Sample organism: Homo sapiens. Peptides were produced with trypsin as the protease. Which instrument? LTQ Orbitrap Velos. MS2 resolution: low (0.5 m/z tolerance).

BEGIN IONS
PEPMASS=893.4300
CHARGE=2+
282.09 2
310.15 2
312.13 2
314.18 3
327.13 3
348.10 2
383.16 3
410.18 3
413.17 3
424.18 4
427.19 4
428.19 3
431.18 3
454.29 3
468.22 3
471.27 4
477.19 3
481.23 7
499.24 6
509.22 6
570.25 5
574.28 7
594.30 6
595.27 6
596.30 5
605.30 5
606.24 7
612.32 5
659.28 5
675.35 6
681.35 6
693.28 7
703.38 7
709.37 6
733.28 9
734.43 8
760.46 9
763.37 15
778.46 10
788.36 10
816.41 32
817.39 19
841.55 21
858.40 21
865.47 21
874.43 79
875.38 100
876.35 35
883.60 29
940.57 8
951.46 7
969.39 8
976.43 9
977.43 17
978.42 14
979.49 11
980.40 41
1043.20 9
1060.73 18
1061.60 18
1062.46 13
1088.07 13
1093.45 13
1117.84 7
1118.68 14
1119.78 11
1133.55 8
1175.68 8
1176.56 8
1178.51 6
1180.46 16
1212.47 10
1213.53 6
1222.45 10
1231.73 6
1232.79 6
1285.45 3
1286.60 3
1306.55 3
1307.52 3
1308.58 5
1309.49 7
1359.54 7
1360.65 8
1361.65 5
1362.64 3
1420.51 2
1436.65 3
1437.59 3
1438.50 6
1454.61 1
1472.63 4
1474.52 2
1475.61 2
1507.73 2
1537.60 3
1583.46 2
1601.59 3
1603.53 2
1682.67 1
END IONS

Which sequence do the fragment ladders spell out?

From precursor m/z 893.4300 and charge 2+, the neutral mass comes to 1784.845 Da.

y series (read from the C-terminus; start 19.018, water plus a proton):
y 314.18: +295.16 = a gap (residues unknown)
y 427.19: +113.01 = L/I
y 574.28: +147.09 = F
y 703.38: +129.10 = E
y 980.40: +277.02 = a gap consistent with N + Y
y 1093.45: +113.05 = L/I
y 1180.46: +87.01 = S
y 1309.49: +129.03 = E
y 1438.50: +129.01 = E
y 1537.60: +99.10 = V
Remainder from the last y ion to MH+: 248.25 = a gap consistent with F + T, or M(+15.99) + T

Beginning at a proton (1.007), read the b ions from the N-terminus:
b 348.10: +347.09 = a gap (residues unknown)
b 477.19: +129.09 = E
b 606.24: +129.05 = E
b 693.28: +87.04 = S
b 969.39: +276.11 = a gap consistent with E + F, or E + M(+15.99), or L/I + Y
b 1212.47: +243.08 = a gap consistent with D + K/Q, or E + N, or G + W, or R + S
b 1359.54: +147.07 = F
b 1472.63: +113.09 = L/I
b 1601.59: +128.96 = E
(MH+ - H2O) less the final b ion: 166.25 = a gap (residues unknown)

Across the two ladders, b 969.39 to the complement of y 980.40: 162.93 = Y
Across the two ladders, b 969.39 to the complement of y 703.38: 114.09 = N

Sequence with mass gaps: [248.25 Da]VEESLYNEFLE[166.25 Da]. L = Leu or Ile.

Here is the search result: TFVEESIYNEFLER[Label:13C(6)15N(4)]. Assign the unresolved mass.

Gap 248.25 -> TF (248.116)
Gap 166.25 -> R[Label:13C(6)15N(4)] (166.109)
The peptide's calculated mass is 1784.850 Da.

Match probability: 99%
What each peak is:
y2 314.18
y3 427.19
y4 574.28
y5 703.38
y7 980.40
y8 1093.45
y9 1180.46
y10 1309.49
y11 1438.50
y12 1537.60
b3 348.10
b4 477.19
b5 606.24
b6 693.28
b8 969.39
b10 1212.47
b11 1359.54
b12 1472.63
b13 1601.59
y3-NH3 410.18
y11-H2O 1420.51
y12-H2O++ 760.46
b6-H2O 675.35
b7-H2O 788.36
b8-H2O 951.46
b12-H2O 1454.61
b10 isotope 1213.53